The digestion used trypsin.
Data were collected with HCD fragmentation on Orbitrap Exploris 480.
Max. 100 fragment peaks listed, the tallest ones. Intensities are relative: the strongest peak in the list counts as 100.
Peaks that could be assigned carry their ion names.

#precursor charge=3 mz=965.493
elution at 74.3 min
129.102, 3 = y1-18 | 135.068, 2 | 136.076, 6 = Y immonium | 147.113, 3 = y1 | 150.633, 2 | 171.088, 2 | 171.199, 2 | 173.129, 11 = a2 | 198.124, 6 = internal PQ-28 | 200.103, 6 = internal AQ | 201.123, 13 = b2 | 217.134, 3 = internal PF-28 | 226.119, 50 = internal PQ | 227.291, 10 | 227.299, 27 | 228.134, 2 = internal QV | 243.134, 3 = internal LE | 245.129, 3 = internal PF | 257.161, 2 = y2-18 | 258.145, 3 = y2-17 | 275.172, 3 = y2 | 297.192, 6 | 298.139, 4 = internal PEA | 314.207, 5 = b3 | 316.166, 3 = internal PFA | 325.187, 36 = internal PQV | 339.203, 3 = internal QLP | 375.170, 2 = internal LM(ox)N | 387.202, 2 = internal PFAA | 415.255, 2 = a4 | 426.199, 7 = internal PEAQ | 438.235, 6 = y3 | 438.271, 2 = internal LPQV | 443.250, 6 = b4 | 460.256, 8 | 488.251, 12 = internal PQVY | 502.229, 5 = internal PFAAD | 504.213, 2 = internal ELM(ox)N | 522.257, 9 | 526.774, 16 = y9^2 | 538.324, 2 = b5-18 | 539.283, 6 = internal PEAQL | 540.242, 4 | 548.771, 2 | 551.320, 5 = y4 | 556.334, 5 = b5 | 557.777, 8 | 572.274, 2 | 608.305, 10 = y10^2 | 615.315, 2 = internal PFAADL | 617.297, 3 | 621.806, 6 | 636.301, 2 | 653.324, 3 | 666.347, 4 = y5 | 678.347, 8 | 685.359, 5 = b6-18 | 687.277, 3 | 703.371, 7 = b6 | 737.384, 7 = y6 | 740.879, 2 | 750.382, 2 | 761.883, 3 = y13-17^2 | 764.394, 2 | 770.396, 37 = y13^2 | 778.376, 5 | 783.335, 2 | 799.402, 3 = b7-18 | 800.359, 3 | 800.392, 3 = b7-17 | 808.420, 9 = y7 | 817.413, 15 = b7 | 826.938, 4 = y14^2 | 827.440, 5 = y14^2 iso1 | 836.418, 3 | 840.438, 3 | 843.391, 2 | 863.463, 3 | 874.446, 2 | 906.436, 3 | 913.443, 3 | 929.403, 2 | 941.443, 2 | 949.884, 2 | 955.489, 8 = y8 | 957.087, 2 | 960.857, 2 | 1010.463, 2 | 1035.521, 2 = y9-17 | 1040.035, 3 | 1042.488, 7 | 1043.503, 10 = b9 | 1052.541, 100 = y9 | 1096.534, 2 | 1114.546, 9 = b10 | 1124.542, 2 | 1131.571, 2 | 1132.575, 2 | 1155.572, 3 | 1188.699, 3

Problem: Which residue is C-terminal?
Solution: K = lysine.

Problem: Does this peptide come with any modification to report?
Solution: Affirmative: oxidation on M6.

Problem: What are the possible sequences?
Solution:
1. TVLELM(ox)NPEAQLPQVYPFAADLYQK: 99%